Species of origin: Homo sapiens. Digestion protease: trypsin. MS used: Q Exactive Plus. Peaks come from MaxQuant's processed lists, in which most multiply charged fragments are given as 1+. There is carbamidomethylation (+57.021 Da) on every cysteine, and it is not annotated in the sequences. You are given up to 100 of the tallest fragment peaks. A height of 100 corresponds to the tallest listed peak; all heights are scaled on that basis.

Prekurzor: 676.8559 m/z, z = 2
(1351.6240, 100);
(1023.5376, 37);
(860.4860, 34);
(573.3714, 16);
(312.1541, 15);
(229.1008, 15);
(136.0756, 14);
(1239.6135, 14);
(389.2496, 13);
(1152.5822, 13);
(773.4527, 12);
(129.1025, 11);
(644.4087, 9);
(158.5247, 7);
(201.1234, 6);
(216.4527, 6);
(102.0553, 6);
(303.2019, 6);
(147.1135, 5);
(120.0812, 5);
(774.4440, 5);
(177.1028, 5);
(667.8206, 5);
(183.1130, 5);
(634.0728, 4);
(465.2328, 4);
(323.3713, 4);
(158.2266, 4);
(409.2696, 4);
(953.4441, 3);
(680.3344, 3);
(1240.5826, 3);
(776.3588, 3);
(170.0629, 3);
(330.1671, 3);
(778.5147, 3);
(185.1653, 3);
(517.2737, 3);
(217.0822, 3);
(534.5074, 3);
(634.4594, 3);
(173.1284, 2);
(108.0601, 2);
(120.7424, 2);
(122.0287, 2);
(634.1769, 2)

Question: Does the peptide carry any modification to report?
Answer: No, none.

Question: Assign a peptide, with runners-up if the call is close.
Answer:
1. ISEYSEAAITIR [confident]

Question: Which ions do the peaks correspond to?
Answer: immonium E at 102.0553, immonium Y at 136.0756, a2 at 173.1284, b2-H2O at 183.1130, b2 at 201.1234, int. SE at 217.0822, b3-H2O at 312.1541, b3 at 330.1671, y3 at 389.2496, y5 at 573.3714, y6 at 644.4087, y7 at 773.4527, y8 at 860.4860, y9 at 1023.5376, y10 at 1152.5822, y11 at 1239.6135

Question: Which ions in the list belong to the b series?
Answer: b2 and b3.

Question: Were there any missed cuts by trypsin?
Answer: None were missed.